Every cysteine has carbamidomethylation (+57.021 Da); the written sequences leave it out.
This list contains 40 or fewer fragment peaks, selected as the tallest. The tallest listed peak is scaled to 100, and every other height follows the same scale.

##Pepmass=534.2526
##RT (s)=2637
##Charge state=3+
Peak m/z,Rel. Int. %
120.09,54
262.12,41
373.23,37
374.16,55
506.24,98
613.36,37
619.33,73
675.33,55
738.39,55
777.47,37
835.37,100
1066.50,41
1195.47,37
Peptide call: RAYDLFCGLDQDK
Match confidence: strong, 90%
Mods: only the fixed ones
Monoisotopic mass: 1599.7351 Da
Precursor error: +0.5 ppm
Matched intensity: 35%
Backbone bonds with an ion: 3 of 12
What each peak is:
* 506.24 = b4
* 675.33 = y6
* 835.37 = y7

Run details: The material is from Mus musculus. Digestion enzyme: trypsin. Acquired on TripleTOF 5600.